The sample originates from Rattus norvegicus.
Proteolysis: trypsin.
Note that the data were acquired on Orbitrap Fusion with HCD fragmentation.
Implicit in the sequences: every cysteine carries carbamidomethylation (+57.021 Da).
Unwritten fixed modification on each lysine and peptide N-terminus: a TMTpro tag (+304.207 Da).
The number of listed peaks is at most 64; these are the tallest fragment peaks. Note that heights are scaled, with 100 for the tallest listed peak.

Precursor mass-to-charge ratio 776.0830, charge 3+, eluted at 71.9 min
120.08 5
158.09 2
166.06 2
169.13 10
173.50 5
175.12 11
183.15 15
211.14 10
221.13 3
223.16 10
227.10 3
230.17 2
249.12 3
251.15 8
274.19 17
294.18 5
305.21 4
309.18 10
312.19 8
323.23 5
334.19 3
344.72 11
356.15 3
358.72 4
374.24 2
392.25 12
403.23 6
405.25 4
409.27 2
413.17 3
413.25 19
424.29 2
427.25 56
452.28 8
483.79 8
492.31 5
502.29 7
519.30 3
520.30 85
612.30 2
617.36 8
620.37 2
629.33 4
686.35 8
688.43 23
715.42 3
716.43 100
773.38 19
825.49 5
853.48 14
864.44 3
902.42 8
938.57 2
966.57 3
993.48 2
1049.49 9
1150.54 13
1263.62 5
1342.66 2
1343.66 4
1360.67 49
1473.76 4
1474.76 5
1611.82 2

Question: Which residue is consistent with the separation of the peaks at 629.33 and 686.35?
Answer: A gap of 57.02 fits glycine (G), residue mass 57.02.

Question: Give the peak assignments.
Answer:
- 175.12: y_1
- 274.19: y_2
- 403.23: y_3
- 629.33: y_5
- 686.35: y_6
- 773.38: y_7
- 902.42: y_8
- 1049.49: y_9
- 1150.54: y_10
- 1263.62: y_11
- 1360.67: y_12
- 1473.76: y_13
- 392.25: b_1
- 520.30: b_2
- 617.36: b_3
- 716.43: b_4
- 853.48: b_5
- 427.25: b_5++
- 966.57: b_6
- 483.79: b_6++
- 158.09: y_1-NH3
- 612.30: y_5-NH3
- 1342.66: y_12-H2O
- 502.29: b_2-H2O
- 492.31: a_2
- 688.43: a_4
- 825.49: a_5
- 938.57: a_6
- 183.15: int(LP-CO)
- 211.14: int(LP)
- 221.13: int(TF-CO)
- 223.16: int(HL-CO)
- 227.10: int(PE)
- 249.12: int(TF)
- 251.15: int(HL)
- 294.18: int(PLT-H2O)
- 312.19: int(PLT)
- 334.19: int(PVH)
- 356.15: int(PEE)
- 413.17: int(GPEE)
- 120.08: immonium F
- 305.21: intact tag
- 1343.66: y_12-H2O iso1
- 1474.76: y_13 iso1

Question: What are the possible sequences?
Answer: SQPVHLPLTFESGPEEVR 99%

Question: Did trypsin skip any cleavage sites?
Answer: None.

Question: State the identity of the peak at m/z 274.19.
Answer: m/z 274.19, ion y_2, the last 2 residues (VR), charge 1+.